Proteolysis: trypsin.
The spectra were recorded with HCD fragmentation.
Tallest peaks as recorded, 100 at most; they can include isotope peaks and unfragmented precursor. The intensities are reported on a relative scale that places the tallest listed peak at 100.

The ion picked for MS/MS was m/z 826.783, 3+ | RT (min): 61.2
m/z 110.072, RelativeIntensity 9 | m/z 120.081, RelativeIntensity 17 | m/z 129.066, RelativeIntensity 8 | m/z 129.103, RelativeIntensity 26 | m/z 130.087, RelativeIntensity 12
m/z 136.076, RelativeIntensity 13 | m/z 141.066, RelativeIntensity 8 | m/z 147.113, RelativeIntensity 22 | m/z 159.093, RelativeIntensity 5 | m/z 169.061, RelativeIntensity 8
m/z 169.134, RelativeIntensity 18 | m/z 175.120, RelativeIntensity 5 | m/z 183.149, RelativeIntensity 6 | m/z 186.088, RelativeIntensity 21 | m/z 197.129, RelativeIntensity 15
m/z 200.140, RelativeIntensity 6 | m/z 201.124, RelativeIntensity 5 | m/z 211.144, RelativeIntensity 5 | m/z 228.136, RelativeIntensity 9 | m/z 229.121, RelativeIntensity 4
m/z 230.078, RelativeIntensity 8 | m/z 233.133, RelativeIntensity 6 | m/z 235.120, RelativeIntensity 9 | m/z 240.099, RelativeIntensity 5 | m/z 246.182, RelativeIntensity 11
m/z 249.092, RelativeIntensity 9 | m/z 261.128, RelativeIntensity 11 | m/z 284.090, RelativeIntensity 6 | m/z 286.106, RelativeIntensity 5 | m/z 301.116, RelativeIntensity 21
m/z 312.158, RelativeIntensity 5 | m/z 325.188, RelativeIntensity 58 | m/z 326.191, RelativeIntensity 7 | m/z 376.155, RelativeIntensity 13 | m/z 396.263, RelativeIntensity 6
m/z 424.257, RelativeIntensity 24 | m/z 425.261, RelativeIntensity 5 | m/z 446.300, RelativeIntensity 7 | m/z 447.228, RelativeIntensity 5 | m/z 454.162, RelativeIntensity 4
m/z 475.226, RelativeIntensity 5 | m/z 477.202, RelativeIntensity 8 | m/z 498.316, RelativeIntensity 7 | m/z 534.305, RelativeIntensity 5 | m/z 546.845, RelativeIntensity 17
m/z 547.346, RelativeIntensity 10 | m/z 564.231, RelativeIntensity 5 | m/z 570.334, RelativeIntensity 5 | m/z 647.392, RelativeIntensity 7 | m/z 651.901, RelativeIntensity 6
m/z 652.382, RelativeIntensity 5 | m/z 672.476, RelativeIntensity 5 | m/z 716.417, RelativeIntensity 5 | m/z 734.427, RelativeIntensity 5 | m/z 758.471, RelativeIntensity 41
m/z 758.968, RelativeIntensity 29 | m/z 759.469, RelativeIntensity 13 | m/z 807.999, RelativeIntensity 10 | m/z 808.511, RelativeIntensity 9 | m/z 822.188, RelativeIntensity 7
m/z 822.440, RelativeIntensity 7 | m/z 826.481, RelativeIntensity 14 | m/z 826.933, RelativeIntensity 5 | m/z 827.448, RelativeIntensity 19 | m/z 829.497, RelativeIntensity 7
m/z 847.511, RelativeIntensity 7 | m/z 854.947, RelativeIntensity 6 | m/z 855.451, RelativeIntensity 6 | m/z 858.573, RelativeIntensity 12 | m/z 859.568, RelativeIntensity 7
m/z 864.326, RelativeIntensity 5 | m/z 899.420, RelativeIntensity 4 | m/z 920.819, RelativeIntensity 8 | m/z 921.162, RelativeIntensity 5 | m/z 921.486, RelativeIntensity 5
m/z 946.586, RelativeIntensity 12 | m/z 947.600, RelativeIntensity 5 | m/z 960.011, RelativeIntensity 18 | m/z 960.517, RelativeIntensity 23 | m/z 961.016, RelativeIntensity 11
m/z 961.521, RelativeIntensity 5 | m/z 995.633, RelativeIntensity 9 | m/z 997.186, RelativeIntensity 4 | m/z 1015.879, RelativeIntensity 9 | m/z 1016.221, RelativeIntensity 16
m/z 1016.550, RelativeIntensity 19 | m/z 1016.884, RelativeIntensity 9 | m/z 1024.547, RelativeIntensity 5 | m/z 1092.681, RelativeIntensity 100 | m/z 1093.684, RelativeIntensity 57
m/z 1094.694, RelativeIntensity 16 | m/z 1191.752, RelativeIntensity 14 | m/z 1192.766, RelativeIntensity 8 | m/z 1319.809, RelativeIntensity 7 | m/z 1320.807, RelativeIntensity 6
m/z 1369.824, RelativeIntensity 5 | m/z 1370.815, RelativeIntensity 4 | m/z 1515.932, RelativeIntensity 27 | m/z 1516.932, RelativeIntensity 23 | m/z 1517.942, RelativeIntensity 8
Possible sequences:
1. ANDSTM[Oxidation]LDVPVQVPHSVLLSLVK, 99%
Matched intensity: 67% | Bond coverage: 13 of 22 | Observed mass: 2477.327 Da | Stretches of unproven order: A1-N2, S4-D8, P10-V11, S16-V17, S20-L21
Fragment ions:
y1: 147.113
y2: 246.182
y4: 446.300
y6: 672.476
y8: 858.573
y9: 995.633
y9++: 498.316
y10: 1092.681
y10++: 546.845
y11: 1191.752
y12: 1319.809
y14: 1515.932
y14++: 758.471
y15++: 807.999
b2: 186.088
b3: 301.116
y1-H2O: 129.103
y1-NH3: 130.087
y12-NH3++: 651.901
b2-NH3: 169.061
b3-NH3: 284.090
b9-CH4SO: 899.420
internal-VP-CO: 169.134
internal-VP: 197.129
internal-VQ-CO: 200.140
internal-LS: 201.124
internal-VQ: 228.136
internal-LD: 229.121
internal-ND: 230.078
internal-M[Oxidation]L-CO: 233.133
internal-PH: 235.120
internal-TM[Oxidation]: 249.092
internal-M[Oxidation]L: 261.128
internal-DVP: 312.158
internal-PVQ: 325.188
internal-M[Oxidation]LD: 376.155
internal-VPVQ: 424.257
internal-M[Oxidation]LDV: 475.226
internal-TM[Oxidation]LD: 477.202
internal-PHSVL: 534.305
internal-PHSVLL: 647.392
Imm-H: 110.072
internal-PVQ M+1: 326.191
internal-VPVQ M+1: 425.261
y10++ M+1: 547.346
y14++ M+1: 758.968
y14++ M+2: 759.469
y10 M+1: 1093.684
y10 M+2: 1094.694
y12 M+1: 1320.807
y14 M+1: 1516.932
y14 M+2: 1517.942